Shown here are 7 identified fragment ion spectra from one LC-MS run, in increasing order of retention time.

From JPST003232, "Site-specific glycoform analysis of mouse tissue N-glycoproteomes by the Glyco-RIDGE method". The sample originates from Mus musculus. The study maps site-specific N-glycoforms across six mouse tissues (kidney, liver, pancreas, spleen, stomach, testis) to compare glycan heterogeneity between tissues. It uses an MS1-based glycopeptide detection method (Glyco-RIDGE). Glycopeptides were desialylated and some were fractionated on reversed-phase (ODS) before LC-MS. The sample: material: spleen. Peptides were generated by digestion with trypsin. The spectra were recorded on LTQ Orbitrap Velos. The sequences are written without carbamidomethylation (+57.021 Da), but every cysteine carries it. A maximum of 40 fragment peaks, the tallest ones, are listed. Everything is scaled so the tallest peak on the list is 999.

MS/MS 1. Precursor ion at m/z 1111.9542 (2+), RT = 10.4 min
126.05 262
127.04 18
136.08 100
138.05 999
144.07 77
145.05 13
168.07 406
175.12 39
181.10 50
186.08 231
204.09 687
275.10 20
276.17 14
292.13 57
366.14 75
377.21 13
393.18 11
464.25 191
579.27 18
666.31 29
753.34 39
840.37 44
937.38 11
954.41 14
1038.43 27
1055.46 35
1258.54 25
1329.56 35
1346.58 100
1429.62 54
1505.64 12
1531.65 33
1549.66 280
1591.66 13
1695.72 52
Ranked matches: {"YQTN[Glycan:HexNAc2Hex2Fuc1]SSSDSTTR": "fairly high"}
Monoisotopic mass: 2221.8969 Da; Taxon: Mus musculus
Identified fragments:
  175.12 y1
  276.17 y2
  377.21 y3
  464.25 y4
  579.27 y5
  666.31 y6
  753.34 y7
  840.37 y8
  954.41 y9
  1055.46 y10
  292.13 b2
  393.18 b3
  937.38 y9-NH3
  1038.43 y10-NH3
  275.10 b2-NH3
  138.05 ox HexNAc fragment
  144.07 ox HexNAc fragment
  168.07 ox HexNAc-2H2O
  186.08 ox HexNAc-H2O
  204.09 ox HexNAc
  366.14 ox HexHexNAc
  1346.58 Y0
  1549.66 Y1
  1695.72 Y1+Fuc
  136.08 imm Y

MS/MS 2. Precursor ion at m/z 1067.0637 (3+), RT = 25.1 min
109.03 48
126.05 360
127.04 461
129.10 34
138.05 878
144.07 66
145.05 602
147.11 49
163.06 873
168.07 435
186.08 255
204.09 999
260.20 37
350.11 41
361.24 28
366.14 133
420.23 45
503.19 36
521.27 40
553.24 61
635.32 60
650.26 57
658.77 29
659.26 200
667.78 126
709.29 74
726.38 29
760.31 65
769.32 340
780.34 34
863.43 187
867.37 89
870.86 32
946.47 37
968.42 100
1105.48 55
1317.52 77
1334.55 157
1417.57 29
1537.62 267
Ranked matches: {"DN[Glycan:HexNAc2Hex9]HTSCAECLK": "fairly high"}
Monoisotopic mass: 3198.1732 Da; Taxon: Mus musculus
Identified fragments:
  147.11 y1
  260.20 y2
  420.23 y3
  780.34 y6
  867.37 y7
  968.42 y8
  1105.48 y9
  553.24 y9 2+
  129.10 y1-H2O
  350.11 b3-NH3
  138.05 ox HexNAc fragment
  144.07 ox HexNAc fragment
  168.07 ox HexNAc-2H2O
  186.08 ox HexNAc-H2O
  204.09 ox HexNAc
  366.14 ox HexHexNAc
  667.78 Y0 2+
  769.32 Y1 2+
  870.86 Y2 2+
  1334.55 Y0
  1537.62 Y1

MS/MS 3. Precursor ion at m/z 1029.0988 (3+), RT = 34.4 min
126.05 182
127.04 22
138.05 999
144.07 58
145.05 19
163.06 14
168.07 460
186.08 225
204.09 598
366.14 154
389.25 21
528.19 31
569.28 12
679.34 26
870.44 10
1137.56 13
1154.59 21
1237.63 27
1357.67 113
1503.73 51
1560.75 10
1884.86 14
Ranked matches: {"GN[Glycan:HexNAc4Hex6Fuc1]ISAAHDITR": "fairly high"}
Monoisotopic mass: 3084.2763 Da; Taxon: Mus musculus
Identified fragments:
  389.25 y3
  870.44 y8
  138.05 ox HexNAc fragment
  144.07 ox HexNAc fragment
  168.07 ox HexNAc-2H2O
  186.08 ox HexNAc-H2O
  204.09 ox HexNAc
  366.14 ox HexHexNAc
  528.19 ox Hex2HexNAc
  679.34 Y1 2+
  1154.59 Y0
  1357.67 Y1
  1503.73 Y1+Fuc
  1560.75 Y2
  1884.86 Y4

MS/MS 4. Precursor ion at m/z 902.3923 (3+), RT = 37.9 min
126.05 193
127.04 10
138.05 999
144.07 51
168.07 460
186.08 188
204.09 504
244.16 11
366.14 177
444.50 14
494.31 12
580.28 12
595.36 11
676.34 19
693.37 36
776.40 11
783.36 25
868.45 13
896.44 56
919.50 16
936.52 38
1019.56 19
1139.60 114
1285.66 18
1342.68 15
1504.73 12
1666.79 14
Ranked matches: {"NN[Glycan:HexNAc4Hex5Fuc1]LTHLPK": "fairly high"}
Monoisotopic mass: 2704.1584 Da; Taxon: Mus musculus
Identified fragments:
  244.16 y2
  494.31 y4
  595.36 y5
  580.28 b5
  693.37 b6
  676.34 b6-NH3
  138.05 ox HexNAc fragment
  144.07 ox HexNAc fragment
  168.07 ox HexNAc-2H2O
  186.08 ox HexNAc-H2O
  204.09 ox HexNAc
  366.14 ox HexHexNAc
  936.52 Y0
  1139.60 Y1
  1285.66 Y1+Fuc
  1342.68 Y2
  1504.73 Y3
  1666.79 Y4

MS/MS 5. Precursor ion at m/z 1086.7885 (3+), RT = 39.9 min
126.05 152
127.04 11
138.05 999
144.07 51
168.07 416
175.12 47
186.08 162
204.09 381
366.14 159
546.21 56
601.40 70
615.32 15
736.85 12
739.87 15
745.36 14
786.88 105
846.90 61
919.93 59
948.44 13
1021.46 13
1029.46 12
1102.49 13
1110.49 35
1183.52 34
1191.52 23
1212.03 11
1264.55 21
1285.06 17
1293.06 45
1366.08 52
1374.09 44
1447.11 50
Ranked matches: {"NRCDNNDTIIVR with an N-glycan of composition HexNAc4Hex5Fuc1 (+1768.640 Da); the site is not settled": "fairly high"}
Identified fragments:
  175.12 y1
  601.40 y5
  546.21 b4
  138.05 ox HexNAc fragment
  144.07 ox HexNAc fragment
  168.07 ox HexNAc-2H2O
  186.08 ox HexNAc-H2O
  204.09 ox HexNAc
  366.14 ox HexHexNAc
  745.36 Y0 2+
  846.90 Y1 2+
  919.93 Y1+Fuc 2+
  948.44 Y2 2+
  1021.46 Y2+Fuc 2+
  1029.46 Y3 2+
  1110.49 Y4 2+
  1191.52 Y5 2+

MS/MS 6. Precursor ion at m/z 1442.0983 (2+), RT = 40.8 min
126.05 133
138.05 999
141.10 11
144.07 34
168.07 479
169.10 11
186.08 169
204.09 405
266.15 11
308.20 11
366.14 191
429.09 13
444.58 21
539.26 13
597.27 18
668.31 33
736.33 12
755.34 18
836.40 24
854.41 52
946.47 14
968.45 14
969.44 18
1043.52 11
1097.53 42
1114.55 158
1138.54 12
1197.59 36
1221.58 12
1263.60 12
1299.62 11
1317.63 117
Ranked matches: {"APPICESVNK with an N-glycan of about 1769 Da, composition not settled": "fairly high"}
Identified fragments:
  736.33 y6
  946.47 y8
  1043.52 y9
  169.10 b2
  266.15 b3
  539.26 b5
  668.31 b6
  755.34 b7
  854.41 b8
  968.45 b9
  836.40 b8-H2O
  141.10 a2
  138.05 ox HexNAc fragment
  144.07 ox HexNAc fragment
  168.07 ox HexNAc-2H2O
  186.08 ox HexNAc-H2O
  204.09 ox HexNAc
  366.14 ox HexHexNAc
  1114.55 Y0
  1317.63 Y1
  308.20 int(PPI)
  597.27 int(PPICE)

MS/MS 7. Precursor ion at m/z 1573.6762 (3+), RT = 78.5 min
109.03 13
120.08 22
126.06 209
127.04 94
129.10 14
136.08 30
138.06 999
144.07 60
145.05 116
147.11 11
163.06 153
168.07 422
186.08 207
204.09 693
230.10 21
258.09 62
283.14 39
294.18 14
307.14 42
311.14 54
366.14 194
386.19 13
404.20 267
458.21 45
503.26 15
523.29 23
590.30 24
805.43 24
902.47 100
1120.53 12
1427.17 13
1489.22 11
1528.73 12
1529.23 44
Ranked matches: {"YFFLQSVDSDGRN[Glycan:HexNAc2Hex9]FTSSPPGQTQFK with an M+1 precursor": "fairly high"}
Monoisotopic mass: 4716.9747 Da; Taxon: Mus musculus
Identified fragments:
  147.11 y1
  294.18 y2
  523.29 y4
  805.43 y7
  902.47 y8
  311.14 b2
  458.21 b3
  129.10 y1-H2O
  283.14 a2
  138.06 ox HexNAc fragment
  144.07 ox HexNAc fragment
  168.07 ox HexNAc-2H2O
  186.08 ox HexNAc-H2O
  204.09 ox HexNAc
  366.14 ox HexHexNAc
  1427.17 Y0 2+
  1528.73 Y1 2+
  120.08 imm F
  136.08 imm Y
  1529.23 Y1 2+ isotope